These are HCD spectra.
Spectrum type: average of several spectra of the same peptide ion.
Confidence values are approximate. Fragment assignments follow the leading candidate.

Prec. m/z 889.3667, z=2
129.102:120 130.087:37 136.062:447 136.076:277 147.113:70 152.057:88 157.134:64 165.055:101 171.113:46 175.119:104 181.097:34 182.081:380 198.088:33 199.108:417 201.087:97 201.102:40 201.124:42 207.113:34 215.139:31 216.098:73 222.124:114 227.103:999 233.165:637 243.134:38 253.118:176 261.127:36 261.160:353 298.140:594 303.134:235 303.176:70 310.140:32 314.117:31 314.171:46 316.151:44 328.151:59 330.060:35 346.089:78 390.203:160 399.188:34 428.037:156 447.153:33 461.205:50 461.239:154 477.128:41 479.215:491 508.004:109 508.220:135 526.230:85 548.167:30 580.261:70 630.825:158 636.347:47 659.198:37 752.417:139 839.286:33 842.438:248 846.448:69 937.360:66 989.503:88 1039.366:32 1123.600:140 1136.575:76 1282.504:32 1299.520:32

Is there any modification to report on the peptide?
No reportable modification.

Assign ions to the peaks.
y1	182.081
y2	253.118
y4	479.215
y5	580.261
b2	261.160
b3	390.203
b4	461.239
b8	937.360
b11	1299.520
y4-H2O	461.205
b11-NH3	1282.504
a2	233.165
int(PEA)	298.140
int(TPE-H2O)	310.140
int(IEA)	314.171
int(TPE)	328.151
int(DDD)	346.089
int(TPEA)	399.188
int(EAMD)	447.153
int(MDDD)	477.128
Imm-Y	136.076

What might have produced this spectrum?
FIEAMDDDFNTPEAY
P(correct): 99%

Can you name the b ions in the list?
b2, b3, b4, b8 and b11.

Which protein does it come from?
Cysteine--tRNA ligase (cysS, P21888), residues 342 to 356.